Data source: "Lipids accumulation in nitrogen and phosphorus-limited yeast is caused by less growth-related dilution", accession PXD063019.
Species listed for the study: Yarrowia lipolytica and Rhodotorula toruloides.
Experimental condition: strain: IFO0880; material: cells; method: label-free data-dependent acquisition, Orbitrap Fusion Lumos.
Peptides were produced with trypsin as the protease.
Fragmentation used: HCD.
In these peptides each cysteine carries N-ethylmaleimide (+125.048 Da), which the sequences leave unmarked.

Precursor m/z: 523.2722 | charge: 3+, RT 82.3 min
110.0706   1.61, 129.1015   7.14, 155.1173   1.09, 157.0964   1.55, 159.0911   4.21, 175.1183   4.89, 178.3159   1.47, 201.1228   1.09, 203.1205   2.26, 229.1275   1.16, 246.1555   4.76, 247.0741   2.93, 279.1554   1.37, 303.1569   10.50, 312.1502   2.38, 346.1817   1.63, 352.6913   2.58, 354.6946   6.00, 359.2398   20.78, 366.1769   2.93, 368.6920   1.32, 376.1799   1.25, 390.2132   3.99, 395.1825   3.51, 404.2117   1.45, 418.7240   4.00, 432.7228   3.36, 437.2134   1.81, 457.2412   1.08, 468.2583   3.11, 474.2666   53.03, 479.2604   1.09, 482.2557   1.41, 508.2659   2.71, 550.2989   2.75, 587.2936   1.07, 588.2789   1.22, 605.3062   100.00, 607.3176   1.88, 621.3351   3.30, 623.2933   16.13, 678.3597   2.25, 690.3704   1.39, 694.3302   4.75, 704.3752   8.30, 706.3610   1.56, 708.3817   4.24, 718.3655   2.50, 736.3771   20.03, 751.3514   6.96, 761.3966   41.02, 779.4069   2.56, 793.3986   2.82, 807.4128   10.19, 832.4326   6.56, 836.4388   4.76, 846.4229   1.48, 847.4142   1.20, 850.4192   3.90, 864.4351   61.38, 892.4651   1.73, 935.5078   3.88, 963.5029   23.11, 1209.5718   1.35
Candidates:
  WAHLDIAGVMDLAR: very high
Modified residues: none; Precursor error: -1.9 ppm; Explained intensity: 87%; Backbone bonds with an ion: 11 of 13; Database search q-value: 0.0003; Neutral mass: 1566.795 Da; Stretches of unproven order: W1-H3
Annotation:
ion	m/z
y1	175.1183
y2	246.1555
y3	359.2398
y4	474.2666
y5	605.3062
y5(2+)	303.1569
y6	704.3752
y6(2+)	352.6913
y7	761.3966
y8	832.4326
b3	395.1825
b4	508.2659
b5	623.2933
b5(2+)	312.1502
b6	736.3771
b6(2+)	368.6920
b7	807.4128
b7(2+)	404.2117
b8	864.4351
b8(2+)	432.7228
b9	963.5029
b9(2+)	482.2557
b11	1209.5718
y2-17	229.1275
y4-17	457.2412
y5-18	587.2936
y5-17	588.2789
b6-18	718.3655
b8-18	846.4229
a6	708.3817
a8	836.4388
a9	935.5078
int. GV-28	129.1015
int. GV	157.0964
int. MD	247.0741
int. HLD	366.1769
int. AHLD	437.2134
int. HLDI	479.2604
immonium H	110.0706
immonium W	159.0911